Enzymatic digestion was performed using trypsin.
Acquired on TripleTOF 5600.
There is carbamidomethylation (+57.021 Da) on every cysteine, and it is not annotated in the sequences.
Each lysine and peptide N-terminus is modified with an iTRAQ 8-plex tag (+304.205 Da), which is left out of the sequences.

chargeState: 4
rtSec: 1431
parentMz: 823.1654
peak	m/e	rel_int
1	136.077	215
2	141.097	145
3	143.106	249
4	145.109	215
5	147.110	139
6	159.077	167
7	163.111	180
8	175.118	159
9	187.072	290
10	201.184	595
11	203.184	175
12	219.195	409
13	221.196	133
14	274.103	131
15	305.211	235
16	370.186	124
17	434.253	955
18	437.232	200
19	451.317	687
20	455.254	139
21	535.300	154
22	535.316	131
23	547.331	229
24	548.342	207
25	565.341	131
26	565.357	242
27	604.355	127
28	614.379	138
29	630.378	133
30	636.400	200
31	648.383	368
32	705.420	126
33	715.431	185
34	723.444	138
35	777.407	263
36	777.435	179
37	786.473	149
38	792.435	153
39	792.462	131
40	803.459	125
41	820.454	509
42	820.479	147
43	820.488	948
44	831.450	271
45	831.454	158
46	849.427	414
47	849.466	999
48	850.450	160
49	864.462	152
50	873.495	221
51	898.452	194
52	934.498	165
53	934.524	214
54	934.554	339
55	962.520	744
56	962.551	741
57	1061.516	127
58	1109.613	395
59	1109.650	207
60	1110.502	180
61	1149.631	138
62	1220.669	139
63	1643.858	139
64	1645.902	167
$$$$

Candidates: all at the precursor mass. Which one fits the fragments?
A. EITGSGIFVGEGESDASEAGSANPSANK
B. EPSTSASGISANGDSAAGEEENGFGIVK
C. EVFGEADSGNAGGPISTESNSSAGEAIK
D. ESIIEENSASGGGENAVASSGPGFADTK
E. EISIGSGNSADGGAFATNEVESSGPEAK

EITGSGIFVGEGESDASEAGSANPSANK, labeled A. The matched b and y ions number 16 for A, 3 for B, 2 for C, 2 for D and 3 for E.

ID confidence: very strong, 99%
What each peak is: [(274.103, "int GES"), (305.211, "cleaved tag"), (434.253, "b1+"), (451.317, "y1+"), (547.331, "b2+"), (548.342, "y2-NH3+"), (565.357, "y2+"), (630.378, "b3-H2O+"), (636.400, "y3+"), (648.383, "b3+"), (705.420, "b4+"), (723.444, "y4+"), (792.435, "b5+"), (803.459, "y5-NH3+"), (820.479, "y5+"), (831.450, "b6-H2O+"), (849.466, "b6+"), (934.524, "y6+"), (934.554, "a7+"), (962.551, "b7+"), (1109.613, "b8+"), (1149.631, "y9+"), (1220.669, "y10+")]